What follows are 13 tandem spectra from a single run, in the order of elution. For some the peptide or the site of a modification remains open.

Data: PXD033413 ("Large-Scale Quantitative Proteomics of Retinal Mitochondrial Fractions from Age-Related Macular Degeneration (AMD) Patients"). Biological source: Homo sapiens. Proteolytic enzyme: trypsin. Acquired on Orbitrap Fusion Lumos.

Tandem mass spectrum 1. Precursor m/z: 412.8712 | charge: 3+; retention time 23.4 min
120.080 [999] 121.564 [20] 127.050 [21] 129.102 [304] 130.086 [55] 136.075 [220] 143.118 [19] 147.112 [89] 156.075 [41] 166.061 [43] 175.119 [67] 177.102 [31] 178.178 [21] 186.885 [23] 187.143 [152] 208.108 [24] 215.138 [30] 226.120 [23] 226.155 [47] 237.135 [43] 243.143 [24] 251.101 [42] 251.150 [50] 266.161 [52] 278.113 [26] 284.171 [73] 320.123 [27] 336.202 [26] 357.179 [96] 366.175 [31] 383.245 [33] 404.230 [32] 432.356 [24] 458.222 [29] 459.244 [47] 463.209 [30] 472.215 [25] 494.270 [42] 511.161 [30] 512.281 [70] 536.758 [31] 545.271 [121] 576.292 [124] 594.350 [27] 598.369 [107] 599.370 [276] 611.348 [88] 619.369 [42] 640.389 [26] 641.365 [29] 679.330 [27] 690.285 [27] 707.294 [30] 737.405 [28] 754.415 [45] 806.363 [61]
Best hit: FGDYNKEVHK
ID confidence: 99%
Theoretical neutral mass: 1235.5935 Da
Protein's organism: Homo sapiens
Residues the ladder does not order: G2-D3, N5-K6
Peak labels: immonium F at 120.080, y1-H2O at 129.102, immonium Y at 136.075, y9 2+ at 545.271, y1 at 147.112, y2 at 284.171, y4 at 512.281, y1-NH3 at 130.086, y2-H2O at 266.161, y7 2+ at 459.244, y6 at 754.415, int VH at 237.135, y4-H2O at 494.270, y3 at 383.245, a2 at 177.102, y9-NH3 2+ at 536.758, int EVH at 366.175, b3 at 320.123, int YN at 278.113, int NK at 243.143

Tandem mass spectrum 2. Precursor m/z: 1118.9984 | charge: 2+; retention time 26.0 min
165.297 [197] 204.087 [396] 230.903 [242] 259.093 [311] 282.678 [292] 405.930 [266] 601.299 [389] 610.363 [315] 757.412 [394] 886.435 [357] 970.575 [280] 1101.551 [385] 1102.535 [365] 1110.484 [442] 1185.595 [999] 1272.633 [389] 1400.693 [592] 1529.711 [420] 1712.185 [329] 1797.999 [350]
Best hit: KLEKEEEEGISQESSEEEQ
ID confidence: 90%
Theoretical neutral mass: 2235.9867 Da
Protein's organism: Homo sapiens
Residues the ladder does not order: K1-E6, E8-I10, S14-Q19
Peak labels: b10 at 1185.595, b12 at 1400.693, parent-NH3 2+ at 1110.484, b13 at 1529.711, b6 at 757.412, b11 at 1272.633, b7 at 886.435, b5-H2O at 610.363, y2-NH3 at 259.093

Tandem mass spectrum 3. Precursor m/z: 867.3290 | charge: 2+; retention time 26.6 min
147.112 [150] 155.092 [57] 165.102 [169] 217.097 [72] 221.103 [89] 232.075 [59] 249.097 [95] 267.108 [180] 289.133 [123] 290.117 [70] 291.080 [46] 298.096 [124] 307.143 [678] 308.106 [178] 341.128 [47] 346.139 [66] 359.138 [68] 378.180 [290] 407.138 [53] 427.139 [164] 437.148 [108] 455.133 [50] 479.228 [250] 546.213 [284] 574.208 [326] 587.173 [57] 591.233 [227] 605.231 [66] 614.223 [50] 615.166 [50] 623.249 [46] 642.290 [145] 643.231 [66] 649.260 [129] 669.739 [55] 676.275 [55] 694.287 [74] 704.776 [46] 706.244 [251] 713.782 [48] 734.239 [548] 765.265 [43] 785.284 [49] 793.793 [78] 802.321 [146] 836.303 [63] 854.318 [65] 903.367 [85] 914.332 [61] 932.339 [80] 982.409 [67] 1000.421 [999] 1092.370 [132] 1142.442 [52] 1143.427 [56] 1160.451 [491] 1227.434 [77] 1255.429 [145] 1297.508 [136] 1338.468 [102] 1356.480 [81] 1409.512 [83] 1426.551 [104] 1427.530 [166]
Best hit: FC[Carbamidomethyl]EHC[Carbamidomethyl]PTC[Carbamidomethyl]YTAC[Carbamidomethyl]K
ID confidence: 99%
Theoretical neutral mass: 1732.6466 Da
Protein's organism: Homo sapiens
Residues the ladder does not order: none
Peak labels: y8 at 1000.421, y2 at 307.143, b5 at 734.239, y9 at 1160.451, b4 at 574.208, y3 at 378.180, a4 at 546.213, a5 at 706.244, y4 at 479.228, int EH at 267.108, b2 at 308.106, int C[Carbamidomethyl]EH at 427.139, y1 at 147.112, y6 at 802.321, y5 at 642.290, b9 at 1255.429, y10 at 1297.508, b8 at 1092.370, y10 2+ at 649.260, int HC[Carbamidomethyl] at 298.096, y2-H2O at 289.133, b3 at 437.148, y11 at 1426.551, b10-H2O at 1338.468, int EH-H2O at 249.097, y7 at 903.367, b11-H2O at 1409.512, b10 at 1356.480, b7 at 932.339, y12 2+ at 793.793, a9 at 1227.434, int PTC[Carbamidomethyl]YTA at 694.287, y2-NH3 at 290.117, int C[Carbamidomethyl]PT at 359.138, y8-H2O at 982.409, b7-H2O at 914.332, int AC[Carbamidomethyl] at 232.075, int C[Carbamidomethyl]EHC[Carbamidomethyl] at 587.173, y9-NH3 at 1143.427, b10-H2O 2+ at 669.739, y9-H2O at 1142.442, y11 2+ at 713.782, int C[Carbamidomethyl]PT-H2O at 341.128, y11-H2O 2+ at 704.776, int PTC[Carbamidomethyl]YT at 623.249

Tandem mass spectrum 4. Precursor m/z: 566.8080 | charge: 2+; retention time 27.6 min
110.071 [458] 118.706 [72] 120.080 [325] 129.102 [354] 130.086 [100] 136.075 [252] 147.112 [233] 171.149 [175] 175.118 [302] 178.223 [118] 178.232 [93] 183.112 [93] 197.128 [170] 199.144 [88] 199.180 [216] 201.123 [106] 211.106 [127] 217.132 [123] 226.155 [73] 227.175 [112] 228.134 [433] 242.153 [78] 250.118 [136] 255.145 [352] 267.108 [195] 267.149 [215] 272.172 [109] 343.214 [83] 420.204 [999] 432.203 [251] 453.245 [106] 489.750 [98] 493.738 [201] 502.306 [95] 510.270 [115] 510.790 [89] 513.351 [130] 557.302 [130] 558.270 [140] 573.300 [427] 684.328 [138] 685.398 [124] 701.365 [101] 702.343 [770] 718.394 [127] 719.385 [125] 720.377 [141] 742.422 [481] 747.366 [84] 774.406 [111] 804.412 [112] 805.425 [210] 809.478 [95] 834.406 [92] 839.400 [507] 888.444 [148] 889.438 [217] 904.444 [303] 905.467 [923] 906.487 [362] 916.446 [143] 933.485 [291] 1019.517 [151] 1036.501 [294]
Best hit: INYGGDIPRK
ID confidence: 99%
Theoretical neutral mass: 1131.6037 Da
Protein's organism: Homo sapiens
Residues the ladder does not order: G5-D6, I7-R9
Peak labels: y8 at 905.467, y7 at 742.422, b2 at 228.134, y1-H2O at 129.102, immonium Y at 136.075, y1 at 147.112, y9 at 1019.517, y8-NH3 at 888.444, y4 at 513.351, b2-NH3 at 211.106, y6 at 685.398, y9 2+ at 510.270, y8 2+ at 453.245, y1-NH3 at 130.086

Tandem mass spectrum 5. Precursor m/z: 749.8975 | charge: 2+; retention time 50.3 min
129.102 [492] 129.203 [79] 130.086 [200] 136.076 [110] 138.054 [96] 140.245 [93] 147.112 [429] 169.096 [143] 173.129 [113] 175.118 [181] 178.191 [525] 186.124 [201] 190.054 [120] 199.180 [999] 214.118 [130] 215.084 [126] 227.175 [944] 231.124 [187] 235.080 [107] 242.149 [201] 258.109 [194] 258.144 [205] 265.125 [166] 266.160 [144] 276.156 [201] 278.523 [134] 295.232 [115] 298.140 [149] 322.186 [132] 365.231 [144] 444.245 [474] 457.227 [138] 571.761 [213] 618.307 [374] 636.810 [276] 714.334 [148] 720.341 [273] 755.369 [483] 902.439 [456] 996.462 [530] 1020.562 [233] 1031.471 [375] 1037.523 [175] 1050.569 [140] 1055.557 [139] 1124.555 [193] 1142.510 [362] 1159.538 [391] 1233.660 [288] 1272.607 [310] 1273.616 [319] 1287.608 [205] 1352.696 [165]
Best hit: LLIQEFHSSPAEK
ID confidence: 99%
Theoretical neutral mass: 1497.7827 Da
Protein's organism: Homo sapiens
Residues the ladder does not order: P10-A11
Peak labels: a2 at 199.180, b2 at 227.175, y1-H2O at 129.102, y7 at 755.369, y4 at 444.245, y8 at 902.439, y1 at 147.112, y10 at 1159.538, y9 at 1031.471, y6 at 618.307, y10-NH3 at 1142.510, y11 isotope at 1273.616, y11 at 1272.607, y11 2+ at 636.810, y10-NH3 2+ at 571.761, y2-H2O at 258.144, y2 at 276.156, int IQ at 242.149, y1-NH3 at 130.086, int QE at 258.109, b9-H2O at 1037.523, b12 at 1352.696, int PAE at 298.140, int PA at 169.096, b9 at 1055.557

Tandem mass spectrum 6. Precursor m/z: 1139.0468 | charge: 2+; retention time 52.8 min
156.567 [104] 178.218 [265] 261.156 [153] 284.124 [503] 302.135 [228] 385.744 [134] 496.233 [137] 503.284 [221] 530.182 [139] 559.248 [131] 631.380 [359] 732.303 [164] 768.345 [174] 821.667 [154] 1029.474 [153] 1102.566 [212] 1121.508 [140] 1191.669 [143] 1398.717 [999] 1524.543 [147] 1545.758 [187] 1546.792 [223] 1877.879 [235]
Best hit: ATEVSEDFPAQEENVKLENK
ID confidence: 90%
Theoretical neutral mass: 2276.0808 Da
Protein's organism: Homo sapiens
Residues the ladder does not order: A1-E3, V4-D7, P9-Q11, E12-V15, L17-E18, N19-K20
Peak labels: y12 at 1398.717, b3-H2O at 284.124, y5 at 631.380, b3 at 302.135, y4 at 503.284, y9 at 1102.566, b7 at 732.303, y2 at 261.156

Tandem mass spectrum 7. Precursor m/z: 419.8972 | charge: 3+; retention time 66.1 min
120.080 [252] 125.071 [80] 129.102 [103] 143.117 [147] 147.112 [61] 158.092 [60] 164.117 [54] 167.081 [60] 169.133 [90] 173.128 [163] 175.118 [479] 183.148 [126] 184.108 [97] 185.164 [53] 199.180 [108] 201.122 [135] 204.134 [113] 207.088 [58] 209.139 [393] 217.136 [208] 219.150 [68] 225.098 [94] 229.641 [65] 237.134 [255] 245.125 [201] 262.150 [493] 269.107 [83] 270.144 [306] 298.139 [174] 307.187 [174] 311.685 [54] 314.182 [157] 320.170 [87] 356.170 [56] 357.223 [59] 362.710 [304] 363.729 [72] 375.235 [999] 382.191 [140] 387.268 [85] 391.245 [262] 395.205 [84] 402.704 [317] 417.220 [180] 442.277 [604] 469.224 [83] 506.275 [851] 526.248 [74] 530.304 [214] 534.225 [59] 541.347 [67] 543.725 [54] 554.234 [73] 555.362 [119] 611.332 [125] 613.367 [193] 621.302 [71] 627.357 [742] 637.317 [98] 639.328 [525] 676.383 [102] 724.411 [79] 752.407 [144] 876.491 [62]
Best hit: IMHSLGLMLSR
ID confidence: 99%
Theoretical neutral mass: 1256.6733 Da
Protein's organism: Homo sapiens
Residues the ladder does not order: I1-H3
Peak labels: y3 at 375.235, y4 at 506.275, b6 at 639.328, y2 at 262.150, y1 at 175.118, a2 at 217.136, y2-NH3 at 245.125, b7 at 752.407, b3 at 382.191, a6 at 611.332, y6 at 676.383, b6 2+ at 320.170, int HSLG at 395.205, b4 at 469.224, y8 at 876.491, y1-NH3 at 158.092, y3-H2O at 357.223

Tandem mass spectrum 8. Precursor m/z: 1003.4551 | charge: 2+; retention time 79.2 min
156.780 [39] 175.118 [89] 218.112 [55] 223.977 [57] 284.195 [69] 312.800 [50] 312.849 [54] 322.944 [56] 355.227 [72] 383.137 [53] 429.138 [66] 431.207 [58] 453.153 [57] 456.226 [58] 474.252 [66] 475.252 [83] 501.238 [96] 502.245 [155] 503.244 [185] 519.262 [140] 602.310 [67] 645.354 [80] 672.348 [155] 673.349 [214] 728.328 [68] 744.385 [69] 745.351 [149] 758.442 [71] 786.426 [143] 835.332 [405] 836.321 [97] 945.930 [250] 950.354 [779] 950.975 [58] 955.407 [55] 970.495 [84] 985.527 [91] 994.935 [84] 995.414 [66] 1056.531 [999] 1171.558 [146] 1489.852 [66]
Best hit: DRGPMYDDPTLPEGWTR
ID confidence: 90%
Theoretical neutral mass: 2004.9000 Da
Protein's organism: Homo sapiens
Residues the ladder does not order: R2-D7, P9-L11, P12-E13, G14-T16
Peak labels: y9 at 1056.531, b8 at 950.354, b7 at 835.332, y16 2+ at 945.930, y6 at 745.351, y10 at 1171.558, y4 at 519.262, y1 at 175.118, parent-NH3 2+ at 994.935, y6-NH3 at 728.328

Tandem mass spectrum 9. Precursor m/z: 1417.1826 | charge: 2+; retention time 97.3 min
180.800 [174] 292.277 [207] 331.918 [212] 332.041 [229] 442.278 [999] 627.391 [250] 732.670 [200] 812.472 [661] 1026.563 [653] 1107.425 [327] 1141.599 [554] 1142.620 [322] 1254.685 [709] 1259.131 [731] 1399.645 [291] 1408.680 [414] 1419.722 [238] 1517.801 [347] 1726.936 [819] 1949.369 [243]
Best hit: GSGDPSSSSSSGNPLVYLDVDANGKPLGR
ID confidence: 90%
Theoretical neutral mass: 2832.3526 Da
Protein's organism: Homo sapiens
Residues the ladder does not order: G1-D4, P5-N13, P14-Y17, V20-D21, A22-N23, G24-K25, P26-R29
Peak labels: y4 at 442.278, y16 at 1726.936, y25 2+ at 1259.131, y12 at 1254.685, y8 at 812.472, y10 at 1026.563, y11 at 1141.599, parent-NH3 2+ at 1408.680, b13 at 1107.425, y6 at 627.391

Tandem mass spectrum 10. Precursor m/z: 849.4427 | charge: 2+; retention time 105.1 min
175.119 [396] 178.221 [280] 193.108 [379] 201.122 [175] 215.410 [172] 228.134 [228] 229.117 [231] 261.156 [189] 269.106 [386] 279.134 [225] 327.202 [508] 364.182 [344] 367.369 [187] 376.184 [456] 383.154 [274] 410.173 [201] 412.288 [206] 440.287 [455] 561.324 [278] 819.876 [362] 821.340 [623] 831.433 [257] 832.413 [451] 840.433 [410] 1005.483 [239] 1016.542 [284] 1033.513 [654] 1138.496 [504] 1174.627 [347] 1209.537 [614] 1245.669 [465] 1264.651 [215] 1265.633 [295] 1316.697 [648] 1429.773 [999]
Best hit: HMLAASAGEVVAC[Carbamidomethyl]LIR
ID confidence: 90%
Theoretical neutral mass: 1696.8753 Da
Protein's organism: Homo sapiens
Residues the ladder does not order: H1-M2, S6-A7, G8-A12, C13-I15
Peak labels: y14 at 1429.773, y13 at 1316.697, y12 at 1245.669, parent-H2O 2+ at 840.433, y1 at 175.119, b2 at 269.106, y11 at 1174.627, b3-H2O at 364.182, y9 at 1016.542, y4 at 561.324

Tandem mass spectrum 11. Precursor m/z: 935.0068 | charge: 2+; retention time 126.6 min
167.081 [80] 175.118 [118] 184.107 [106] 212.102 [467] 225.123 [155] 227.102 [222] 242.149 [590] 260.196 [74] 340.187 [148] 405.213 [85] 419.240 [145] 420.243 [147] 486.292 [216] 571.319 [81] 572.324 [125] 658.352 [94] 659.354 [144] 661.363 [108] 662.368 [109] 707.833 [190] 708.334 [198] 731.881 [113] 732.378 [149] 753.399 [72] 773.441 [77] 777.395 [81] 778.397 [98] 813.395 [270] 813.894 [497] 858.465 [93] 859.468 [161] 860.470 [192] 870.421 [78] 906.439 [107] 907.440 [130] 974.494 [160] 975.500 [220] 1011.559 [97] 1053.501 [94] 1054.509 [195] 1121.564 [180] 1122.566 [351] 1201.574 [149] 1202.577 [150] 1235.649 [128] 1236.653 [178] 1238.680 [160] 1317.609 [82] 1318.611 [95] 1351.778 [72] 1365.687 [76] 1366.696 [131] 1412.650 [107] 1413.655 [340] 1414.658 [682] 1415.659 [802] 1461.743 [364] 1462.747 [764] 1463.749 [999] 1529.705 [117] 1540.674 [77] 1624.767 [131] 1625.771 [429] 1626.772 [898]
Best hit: IDTSTLNLFQHLPELK
ID confidence: 90%
Theoretical neutral mass: 1868.0044 Da
Protein's organism: Homo sapiens
Residues the ladder does not order: I1-T5, N7-L8, F9-L12, P13-E14, L15-K16
Peak labels: b13-NH3 at 1463.749, b13-H2O at 1462.747, y4 at 486.292, y10 at 1238.680, b13-NH3 2+ at 732.378, int LPE at 340.187, b12-NH3 at 1366.696, b13-H2O 2+ at 731.881, y8 at 1011.559, b8 at 858.465, y2 at 260.196, y11 at 1351.778

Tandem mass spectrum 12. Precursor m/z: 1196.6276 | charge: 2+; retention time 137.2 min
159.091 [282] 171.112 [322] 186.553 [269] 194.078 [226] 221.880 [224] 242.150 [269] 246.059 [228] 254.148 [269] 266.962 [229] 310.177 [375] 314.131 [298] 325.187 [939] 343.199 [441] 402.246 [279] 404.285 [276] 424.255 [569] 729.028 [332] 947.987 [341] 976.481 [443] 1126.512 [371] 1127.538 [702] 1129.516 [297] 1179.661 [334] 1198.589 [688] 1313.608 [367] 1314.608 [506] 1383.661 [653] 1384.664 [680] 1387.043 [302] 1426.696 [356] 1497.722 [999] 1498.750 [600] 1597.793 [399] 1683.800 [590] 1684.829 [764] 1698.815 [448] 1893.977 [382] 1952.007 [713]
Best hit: AVATVGPISVAIDAGHESFLFYK
ID confidence: 90%
Theoretical neutral mass: 2391.2474 Da
Protein's organism: Homo sapiens
Residues the ladder does not order: A1-V2, V5-G6, P7-V10, G15-F21, Y22-K23
Peak labels: y13 at 1497.722, b4-H2O at 325.187, y9 at 1127.538, y10 at 1198.589, b5-H2O at 424.255, y11 isotope at 1314.608, b4 at 343.199, y17 at 1893.977, y2 at 310.177, y11 at 1313.608, y12 at 1426.696, b2 at 171.112, b3 at 242.150, int VGP at 254.148

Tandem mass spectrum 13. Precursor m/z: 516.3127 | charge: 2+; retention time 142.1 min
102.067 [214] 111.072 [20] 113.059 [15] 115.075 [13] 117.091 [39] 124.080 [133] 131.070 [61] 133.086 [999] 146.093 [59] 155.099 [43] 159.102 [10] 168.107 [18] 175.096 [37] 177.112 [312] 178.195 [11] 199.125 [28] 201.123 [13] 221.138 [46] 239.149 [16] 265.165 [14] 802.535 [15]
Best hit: ETRASVIKK
ID confidence: 60%
Peak labels: none made